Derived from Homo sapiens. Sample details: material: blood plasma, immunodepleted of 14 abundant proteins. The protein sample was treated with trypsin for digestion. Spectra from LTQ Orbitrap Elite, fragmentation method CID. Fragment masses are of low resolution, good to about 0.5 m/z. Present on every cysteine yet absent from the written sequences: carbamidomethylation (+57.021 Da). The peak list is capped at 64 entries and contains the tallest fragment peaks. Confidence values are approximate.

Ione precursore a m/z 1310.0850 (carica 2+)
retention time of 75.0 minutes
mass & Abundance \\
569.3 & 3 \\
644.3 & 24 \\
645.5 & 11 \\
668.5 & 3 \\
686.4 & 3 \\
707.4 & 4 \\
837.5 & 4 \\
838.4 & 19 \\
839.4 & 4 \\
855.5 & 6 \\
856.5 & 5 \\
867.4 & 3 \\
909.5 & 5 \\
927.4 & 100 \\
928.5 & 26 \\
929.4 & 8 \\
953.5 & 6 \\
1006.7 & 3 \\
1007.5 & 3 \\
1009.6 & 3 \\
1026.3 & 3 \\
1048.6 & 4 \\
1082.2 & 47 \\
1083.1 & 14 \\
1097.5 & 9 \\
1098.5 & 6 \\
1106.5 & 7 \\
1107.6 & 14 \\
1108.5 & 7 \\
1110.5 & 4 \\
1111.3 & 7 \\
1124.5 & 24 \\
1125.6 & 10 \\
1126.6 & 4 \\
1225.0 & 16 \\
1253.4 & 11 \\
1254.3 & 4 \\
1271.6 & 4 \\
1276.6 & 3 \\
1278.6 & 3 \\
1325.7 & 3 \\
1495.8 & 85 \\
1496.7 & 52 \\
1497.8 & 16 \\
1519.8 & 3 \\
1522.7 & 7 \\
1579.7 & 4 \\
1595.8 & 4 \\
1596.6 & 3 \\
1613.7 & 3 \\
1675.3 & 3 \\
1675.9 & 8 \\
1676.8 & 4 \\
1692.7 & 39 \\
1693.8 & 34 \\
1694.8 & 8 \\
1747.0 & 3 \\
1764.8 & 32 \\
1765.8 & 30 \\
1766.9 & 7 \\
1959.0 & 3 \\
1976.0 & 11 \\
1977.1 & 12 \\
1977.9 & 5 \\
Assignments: y6 at 644.3, y9 +PGE at 927.4, y11 +GI at 1097.5, y18 at 1764.8, y22++ at 1082.2, y23++ +G at 1110.5, y25++ +PM at 1225.0, y26++ +G at 1253.4, b9 at 855.5, b12 +PGV at 1108.5, b16 at 1522.7, b17 +G at 1579.7, b18 +I at 1692.7, b21 +PGE at 1976.0, y9-H2O at 909.5, y18-H2O at 1747.0, b9-H2O at 837.5, b9-NH3 at 838.4, b21-NH3 at 1959.0, y6 13C at 645.5, b9-NH3 13C at 839.4, y9 13C at 928.5, y11 13C at 1098.5, b18 13C at 1693.8, y18 13C at 1765.8, b21 13C at 1977.1
Sequence: NGPMGPPGM[Oxidation]PGVPGPM[Dioxidation]GIPGEPGEEGR 0.35
Observed mass: 2618.155 Da